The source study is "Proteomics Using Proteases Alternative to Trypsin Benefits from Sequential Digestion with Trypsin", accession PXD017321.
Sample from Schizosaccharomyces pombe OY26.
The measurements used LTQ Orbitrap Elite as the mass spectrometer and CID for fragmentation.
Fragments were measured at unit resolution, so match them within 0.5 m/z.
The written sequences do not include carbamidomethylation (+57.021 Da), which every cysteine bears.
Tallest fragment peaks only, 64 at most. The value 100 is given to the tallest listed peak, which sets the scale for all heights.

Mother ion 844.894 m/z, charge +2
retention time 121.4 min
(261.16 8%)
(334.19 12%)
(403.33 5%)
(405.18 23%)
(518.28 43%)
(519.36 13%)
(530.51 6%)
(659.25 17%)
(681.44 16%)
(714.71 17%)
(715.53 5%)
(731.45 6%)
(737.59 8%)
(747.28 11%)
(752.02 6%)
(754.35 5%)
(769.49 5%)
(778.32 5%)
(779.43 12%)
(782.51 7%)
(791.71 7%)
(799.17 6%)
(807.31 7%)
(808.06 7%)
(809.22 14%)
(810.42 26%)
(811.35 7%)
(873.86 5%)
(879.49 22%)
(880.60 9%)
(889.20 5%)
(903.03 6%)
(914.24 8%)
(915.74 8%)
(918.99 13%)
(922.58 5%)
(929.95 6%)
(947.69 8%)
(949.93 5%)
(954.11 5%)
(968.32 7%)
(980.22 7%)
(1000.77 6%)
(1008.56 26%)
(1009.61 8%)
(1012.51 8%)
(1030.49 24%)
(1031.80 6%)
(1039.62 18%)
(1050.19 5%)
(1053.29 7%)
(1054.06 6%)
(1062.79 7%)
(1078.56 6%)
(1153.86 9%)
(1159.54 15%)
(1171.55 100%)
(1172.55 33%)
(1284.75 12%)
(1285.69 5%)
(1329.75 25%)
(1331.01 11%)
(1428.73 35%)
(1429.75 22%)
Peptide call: DAFAIYEGYEGLVQGG (prob. 0.99)
Mods: none
Chemical formula: C77H109N17O26
Cleavages seen: 9 of 15
Protein match: ATP-dependent 6-phosphofructokinase (pfk1, O42938)
Residues: 226-241
Protein's organism: Schizosaccharomyces pombe
Measured neutral mass: 1687.773 Da
Order not shown by the fragments: D1-F3, G8-Y9, G11-L12, Q14-G16
Labelled peaks:
- 261.16: y3 +QGG
- 659.25: y7
- 879.49: y9 +GY
- 1008.56: y10 +E
- 1171.55: y11 +Y
- 1284.75: y12 +I
- 334.19: b3 +DAF
- 405.18: b4 +A
- 518.28: b5 +I
- 681.44: b6 +Y
- 810.42: b7 +E
- 1030.49: b9 +GY
- 1159.54: b10 +E
- 1329.75: b12 +GL
- 1428.73: b13 +V
- 1012.51: b9-H2O
- 782.51: a7
- 519.36: b5 isotope
- 811.35: b7 isotope
- 880.60: y9 isotope
- 1009.61: y10 isotope
- 1172.55: y11 isotope
- 1285.69: y12 isotope
- 1429.75: b13 isotope